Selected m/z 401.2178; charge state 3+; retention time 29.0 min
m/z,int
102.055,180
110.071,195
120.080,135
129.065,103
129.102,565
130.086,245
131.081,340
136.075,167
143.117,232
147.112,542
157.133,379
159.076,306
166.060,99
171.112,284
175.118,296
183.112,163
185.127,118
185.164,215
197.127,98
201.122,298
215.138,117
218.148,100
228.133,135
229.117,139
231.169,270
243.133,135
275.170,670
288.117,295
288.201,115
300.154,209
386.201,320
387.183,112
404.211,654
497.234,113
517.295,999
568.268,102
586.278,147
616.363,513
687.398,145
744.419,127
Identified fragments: 147.112 -> y1; 218.148 -> y2; 275.170 -> y3; 404.211 -> y4; 517.295 -> y5; 616.363 -> y6; 687.398 -> y7; 744.419 -> y8; 159.076 -> b2; 288.117 -> b3; 387.183 -> b4; 586.278 -> b7; 129.102 -> y1-H2O; 130.086 -> y1-NH3; 201.122 -> y2-NH3; 386.201 -> y4-H2O; 497.234 -> b6-H2O; 568.268 -> b7-H2O; 131.081 -> a2; 129.065 -> internal-AG; 143.117 -> internal-VA-CO; 171.112 -> internal-VA; 215.138 -> internal-IE-CO; 228.133 -> internal-VAG; 229.117 -> internal-EV; 243.133 -> internal-IE; 300.154 -> internal-AEV; 102.055 -> E immonium
First choice: SAEVAGAVIEGAK (confidence 0.99)
Modifications: none
Theoretical neutral mass: 1200.6350 Da
Precursor error: -2.9 ppm
Bonds covered: 11 of 12
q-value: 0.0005

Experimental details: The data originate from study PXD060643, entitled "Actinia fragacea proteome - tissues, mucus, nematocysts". Species sampled: Actinia fragacea. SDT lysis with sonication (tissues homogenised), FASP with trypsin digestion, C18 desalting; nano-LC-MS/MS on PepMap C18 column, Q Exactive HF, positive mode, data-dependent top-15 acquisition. Conditions of this sample: extract: SDT buffer protein extract, trypsin digest. Peptides were generated by digestion with trypsin. For these measurements the instrument was Q Exactive HF and fragmentation was done by HCD.